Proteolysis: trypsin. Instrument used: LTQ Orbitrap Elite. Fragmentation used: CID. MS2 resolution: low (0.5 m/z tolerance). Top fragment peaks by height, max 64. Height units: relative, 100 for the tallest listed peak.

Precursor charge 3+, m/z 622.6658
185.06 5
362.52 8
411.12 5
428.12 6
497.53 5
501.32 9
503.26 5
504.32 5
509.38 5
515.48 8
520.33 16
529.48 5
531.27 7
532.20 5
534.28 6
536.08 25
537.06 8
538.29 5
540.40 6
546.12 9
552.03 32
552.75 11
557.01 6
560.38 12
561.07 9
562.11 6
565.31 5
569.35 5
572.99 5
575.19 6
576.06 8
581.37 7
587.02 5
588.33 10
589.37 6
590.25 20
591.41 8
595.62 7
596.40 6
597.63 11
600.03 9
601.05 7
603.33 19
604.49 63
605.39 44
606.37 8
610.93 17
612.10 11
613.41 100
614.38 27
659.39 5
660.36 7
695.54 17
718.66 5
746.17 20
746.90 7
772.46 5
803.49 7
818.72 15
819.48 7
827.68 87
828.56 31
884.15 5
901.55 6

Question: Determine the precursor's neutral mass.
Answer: 1864.976 Da, which is the difference m/z − 1.00728 multiplied by 3.

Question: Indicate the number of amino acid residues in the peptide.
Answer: Length: 18 residues.

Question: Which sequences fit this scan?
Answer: VIYTGKEGKSSQGCPIAK
Confidence in the match: 99%

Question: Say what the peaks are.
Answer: {"y(5)": 531.27, "b(5)": 534.28, "y(16)+++": 552.03, "y(6)": 588.33, "y(14)++": 695.54, "y(15)++": 746.17, "y(8)": 803.49, "y(16)++": 827.68, "y(17)++": 884.15}